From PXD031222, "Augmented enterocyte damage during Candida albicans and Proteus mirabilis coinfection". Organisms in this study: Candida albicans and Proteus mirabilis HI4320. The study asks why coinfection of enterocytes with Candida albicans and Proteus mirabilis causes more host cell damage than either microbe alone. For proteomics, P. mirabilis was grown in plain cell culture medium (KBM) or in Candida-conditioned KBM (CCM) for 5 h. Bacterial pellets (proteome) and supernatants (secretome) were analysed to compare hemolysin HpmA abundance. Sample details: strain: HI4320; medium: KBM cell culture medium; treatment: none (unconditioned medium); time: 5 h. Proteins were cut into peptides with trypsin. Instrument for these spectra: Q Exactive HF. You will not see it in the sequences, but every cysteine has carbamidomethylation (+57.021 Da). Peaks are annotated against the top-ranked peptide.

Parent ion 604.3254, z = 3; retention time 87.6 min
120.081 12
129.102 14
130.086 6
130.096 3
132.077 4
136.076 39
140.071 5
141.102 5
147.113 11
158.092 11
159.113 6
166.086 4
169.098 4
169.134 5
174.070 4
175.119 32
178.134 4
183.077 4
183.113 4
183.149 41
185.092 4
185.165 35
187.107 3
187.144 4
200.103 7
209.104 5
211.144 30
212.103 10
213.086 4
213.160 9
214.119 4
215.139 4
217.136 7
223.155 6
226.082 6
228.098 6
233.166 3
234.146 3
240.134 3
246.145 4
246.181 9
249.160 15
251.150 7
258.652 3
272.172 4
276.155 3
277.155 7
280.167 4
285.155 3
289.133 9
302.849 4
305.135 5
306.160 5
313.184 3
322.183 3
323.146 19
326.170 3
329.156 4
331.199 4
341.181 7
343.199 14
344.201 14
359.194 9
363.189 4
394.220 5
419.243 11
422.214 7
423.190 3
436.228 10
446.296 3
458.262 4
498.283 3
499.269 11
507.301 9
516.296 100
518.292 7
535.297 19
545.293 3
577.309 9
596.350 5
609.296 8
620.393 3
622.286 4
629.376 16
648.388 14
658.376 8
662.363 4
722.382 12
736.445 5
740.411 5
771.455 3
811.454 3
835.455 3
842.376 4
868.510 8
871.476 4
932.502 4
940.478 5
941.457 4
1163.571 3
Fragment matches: [(136.076, "imm. Y"), (158.092, "y(1)-NH3+"), (175.119, "y(1)+"), (185.165, "a(2)+"), (213.160, "b(2)+"), (258.652, "y(4)++"), (285.155, "internal VNA"), (289.133, "y(2)-NH3+"), (306.160, "y(2)+"), (323.146, "internal NAH"), (419.243, "y(3)+"), (422.214, "internal VNAH"), (436.228, "internal NAHI"), (498.283, "y(4)-H2O+"), (499.269, "y(4)-NH3+"), (507.301, "a(5)+"), (516.296, "y(4)+"), (535.297, "b(5)+"), (629.376, "y(5)+"), (648.388, "b(6)+"), (740.411, "y(6)-NH3+"), (811.454, "b(7)+"), (871.476, "y(7)+"), (940.478, "b(8)+"), (1163.571, "y(9)+")]
Peptide call: IVNAHIYENQLPLMR, 0.99
Modifications: none; Monoisotopic mass: 1809.9560 Da; Error: -0.9 ppm; Bond coverage: 10 of 14; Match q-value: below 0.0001; Protein match: Thymidylate synthase (thyA, B4F2G6); Residues: 217-231; Neutral mass: 1809.954 Da